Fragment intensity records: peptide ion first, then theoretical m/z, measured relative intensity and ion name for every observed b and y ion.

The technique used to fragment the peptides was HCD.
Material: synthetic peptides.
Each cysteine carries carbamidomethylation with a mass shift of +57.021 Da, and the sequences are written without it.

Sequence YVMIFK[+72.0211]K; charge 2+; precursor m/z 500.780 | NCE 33
mass:147.113 h:10 assignment:y(1)
mass:263.139 h:42 assignment:b(2)
mass:347.229 h:59 assignment:y(2)
mass:394.180 h:5 assignment:b(3)
mass:494.297 h:69 assignment:y(3)
mass:607.381 h:32 assignment:y(4)
mass:738.422 h:100 assignment:y(5)
mass:837.490 h:12 assignment:y(6)

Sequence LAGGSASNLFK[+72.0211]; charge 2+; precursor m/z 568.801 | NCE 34
mass:185.128 h:38 assignment:b(2)
mass:242.150 h:31 assignment:b(3)
mass:299.171 h:98 assignment:b(4)
mass:386.203 h:37 assignment:b(5)
mass:457.241 h:100 assignment:b(6)
mass:593.329 h:18 assignment:y(4)
mass:952.473 h:31 assignment:y(9)

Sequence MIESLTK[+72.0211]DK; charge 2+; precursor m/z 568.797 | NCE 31
mass:147.113 h:10 assignment:y(1)
mass:245.132 h:44 assignment:b(2)
mass:262.140 h:11 assignment:y(2)
mass:338.697 h:2 assignment:y(5)²⁺
mass:374.174 h:6 assignment:b(3)
mass:382.213 h:1 assignment:y(6)²⁺
mass:446.735 h:1 assignment:y(7)²⁺
mass:461.206 h:1 assignment:b(4)
mass:462.256 h:22 assignment:y(3)
mass:495.744 h:1 assignment:b(8)²⁺
mass:563.304 h:31 assignment:y(4)
mass:574.291 h:1 assignment:b(5)
mass:675.338 h:1 assignment:b(6)
mass:676.388 h:14 assignment:y(5)
mass:763.420 h:51 assignment:y(6)
mass:875.454 h:7 assignment:b(7)
mass:892.462 h:100 assignment:y(7)
mass:1005.546 h:19 assignment:y(8)